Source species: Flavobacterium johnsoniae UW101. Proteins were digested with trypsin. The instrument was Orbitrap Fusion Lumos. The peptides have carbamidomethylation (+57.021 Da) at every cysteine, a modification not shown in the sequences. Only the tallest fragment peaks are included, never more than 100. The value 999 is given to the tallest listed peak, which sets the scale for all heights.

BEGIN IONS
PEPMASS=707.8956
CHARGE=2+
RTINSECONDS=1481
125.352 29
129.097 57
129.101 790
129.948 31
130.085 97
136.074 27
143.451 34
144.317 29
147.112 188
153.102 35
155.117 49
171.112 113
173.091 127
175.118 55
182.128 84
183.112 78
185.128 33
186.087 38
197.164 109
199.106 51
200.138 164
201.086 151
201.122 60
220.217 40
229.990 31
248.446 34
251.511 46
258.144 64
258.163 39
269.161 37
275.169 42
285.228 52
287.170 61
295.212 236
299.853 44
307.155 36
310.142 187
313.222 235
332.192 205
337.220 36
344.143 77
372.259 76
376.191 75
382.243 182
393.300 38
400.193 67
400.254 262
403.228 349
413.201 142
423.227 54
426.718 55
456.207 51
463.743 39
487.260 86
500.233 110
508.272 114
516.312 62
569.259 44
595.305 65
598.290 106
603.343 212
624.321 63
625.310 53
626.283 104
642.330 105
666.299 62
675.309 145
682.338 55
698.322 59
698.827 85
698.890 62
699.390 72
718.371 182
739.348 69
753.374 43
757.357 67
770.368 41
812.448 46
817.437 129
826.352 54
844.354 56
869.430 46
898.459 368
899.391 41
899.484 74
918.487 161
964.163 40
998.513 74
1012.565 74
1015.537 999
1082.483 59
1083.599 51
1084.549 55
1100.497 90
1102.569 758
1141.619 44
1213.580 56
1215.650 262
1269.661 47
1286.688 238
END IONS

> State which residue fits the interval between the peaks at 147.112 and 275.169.
Delta = 128.057; match: glutamine (Q) (residue mass 128.059).

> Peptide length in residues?
14 residues.

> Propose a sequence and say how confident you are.
KAISPTVDSIAGQK
Estimated confidence: 99%

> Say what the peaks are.
y1 at 147.112, y2 at 275.169, y3 at 332.192, y4 at 403.228, y5 at 516.312, y6 at 603.343, y7 at 718.371, y8 at 817.437, y9 at 918.487, y10 at 1015.537, y10++ at 508.272, y11 at 1102.569, y12 at 1215.650, y13 at 1286.688, b2 at 200.138, b3 at 313.222, b4 at 400.254, b8 at 812.448, b9 at 899.484, b10 at 1012.565, b11 at 1083.599, y1-H2O at 129.101, y1-NH3 at 130.085, y2-NH3 at 258.144, y10-NH3 at 998.513, y11-H2O at 1084.549, y13-NH3 at 1269.661, b2-H2O at 182.128, b2-NH3 at 183.112, b3-H2O at 295.212, b4-H2O at 382.243, a3 at 285.228, a4 at 372.259, p-H2O++ at 698.890, int. PT-CO at 171.112, int. AI at 185.128, int. GQ at 186.087, int. PT at 199.106, int. IS at 201.122, int. PTVD at 413.201, int. PTVDS at 500.233, p-H2O++ iso1 at 699.390

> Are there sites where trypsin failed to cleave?
Missed cleavages: 1; C-terminal to K1.

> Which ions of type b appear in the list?
b2, b3, b4, b8, b9, b10 and b11.